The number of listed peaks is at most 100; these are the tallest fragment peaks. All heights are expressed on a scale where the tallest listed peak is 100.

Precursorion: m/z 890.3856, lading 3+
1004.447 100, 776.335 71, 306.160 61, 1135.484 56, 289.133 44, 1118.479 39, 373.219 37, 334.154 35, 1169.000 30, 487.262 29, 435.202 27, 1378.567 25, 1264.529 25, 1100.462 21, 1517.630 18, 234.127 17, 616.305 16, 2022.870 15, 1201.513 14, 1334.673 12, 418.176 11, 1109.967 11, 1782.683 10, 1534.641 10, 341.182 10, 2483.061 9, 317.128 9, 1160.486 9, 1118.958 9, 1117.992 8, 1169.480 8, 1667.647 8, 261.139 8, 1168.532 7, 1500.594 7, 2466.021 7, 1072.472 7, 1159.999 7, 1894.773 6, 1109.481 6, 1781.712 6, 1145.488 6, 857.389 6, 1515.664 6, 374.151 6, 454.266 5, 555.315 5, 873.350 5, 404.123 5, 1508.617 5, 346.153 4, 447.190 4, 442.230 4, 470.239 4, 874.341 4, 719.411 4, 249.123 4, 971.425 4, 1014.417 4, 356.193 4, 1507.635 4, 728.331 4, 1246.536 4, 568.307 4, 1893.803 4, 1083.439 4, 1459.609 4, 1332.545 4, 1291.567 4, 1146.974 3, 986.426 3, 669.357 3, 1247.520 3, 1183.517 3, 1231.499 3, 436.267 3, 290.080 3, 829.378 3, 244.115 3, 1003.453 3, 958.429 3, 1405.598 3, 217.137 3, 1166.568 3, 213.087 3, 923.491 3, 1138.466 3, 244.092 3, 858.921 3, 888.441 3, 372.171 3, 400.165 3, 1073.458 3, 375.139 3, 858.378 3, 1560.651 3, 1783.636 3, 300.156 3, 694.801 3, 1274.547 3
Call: WFTPDKLNC(cam)ENEMLDC(cam)ENPTR (almost certain)
Calculated monoisotopic mass: 2668.1356 Da; Explained intensity: 58%; Bonds covered: 14 of 20; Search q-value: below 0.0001; From protein: Multicopper oxidase (SMACR_03042, A0A8S8ZTW7); Taxon: Sordaria macrospora; Observed mass: 2668.135 Da; Stretches of unproven order: P4-D5, L7-N8, C9-E10, L14-D15, P19-R21
What each peak is:
| m/z | ion |
|---|---|
| 213.087 | int(PD) |
| 244.092 | int(EN) |
| 249.123 | int(FT) |
| 290.080 | int(C(cam)E) |
| 306.160 | a2 |
| 334.154 | b2 |
| 341.182 | int(PDK) |
| 356.193 | y3-NH3 |
| 373.219 | y3 |
| 404.123 | int(NC(cam)E) |
| 435.202 | b3 |
| 442.230 | int(TPDK) |
| 454.266 | int(PDKL) |
| 470.239 | y4-NH3 |
| 487.262 | y4 |
| 568.307 | int(PDKLN) |
| 616.305 | y5 |
| 694.801 | b11-NH3 2+ |
| 776.335 | y6 |
| 873.350 | y7-H2O |
| 874.341 | y7-NH3 |
| 986.426 | y8-H2O |
| 1004.447 | y8 |
| 1083.439 | b17-NH3 2+ |
| 1135.484 | y9 |
| 1159.999 | y19-NH3 2+ |
| 1264.529 | y10 |
| 1274.547 | b10-NH3 |
| 1291.567 | b10 |
| 1378.567 | y11 |
| 1517.630 | b12-NH3 |
| 1667.647 | y13 |
| 1893.803 | b15 |
| 1894.773 | y15 |
| 2022.870 | y16 |
| 2466.021 | y20-NH3 |
| 2483.061 | y20 |

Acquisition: Sampled organism(s): Sordaria macrospora. Cleaved with trypsin.